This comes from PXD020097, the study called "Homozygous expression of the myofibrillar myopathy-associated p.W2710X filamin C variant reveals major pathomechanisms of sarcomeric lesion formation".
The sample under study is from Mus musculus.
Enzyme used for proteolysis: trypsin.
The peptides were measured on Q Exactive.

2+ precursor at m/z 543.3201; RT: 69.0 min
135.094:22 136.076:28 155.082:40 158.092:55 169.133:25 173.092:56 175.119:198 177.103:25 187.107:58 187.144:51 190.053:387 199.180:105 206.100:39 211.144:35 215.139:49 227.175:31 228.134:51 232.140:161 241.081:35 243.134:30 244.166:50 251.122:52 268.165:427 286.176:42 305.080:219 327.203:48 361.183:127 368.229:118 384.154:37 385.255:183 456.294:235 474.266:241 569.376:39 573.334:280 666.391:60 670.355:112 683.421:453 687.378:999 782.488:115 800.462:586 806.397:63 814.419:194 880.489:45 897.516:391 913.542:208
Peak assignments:
- 687.378: y6
- 800.462: y7
- 268.165: b3-H2O
- 573.334: y5
- 474.266: y4
- 913.542: y8
- 175.119: y1
- 232.140: y2
- 361.183: y3
- 670.355: y6-NH3
- 199.180: int(LL-CO)
- 173.092: b2
- 158.092: y1-NH3
- 228.134: int(LN)
- 187.144: int(TL-CO)
- 215.139: int(TL)
- 327.203: int(LNV)
- 286.176: b3
- 155.082: b2-H2O
- 227.175: int(LL)
- 243.134: int(LE)
Sequences that fit:
1. ATLLNVLEGR - almost certain, 99%
Modifications: none; Monoisotopic mass: 1084.6241 Da; Error: +1.5 ppm; Matched intensity: 57%; Bond coverage: 8 of 9; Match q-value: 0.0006; Protein match: Obscurin (Obscn, A2AAJ9); Protein positions: 7618-7627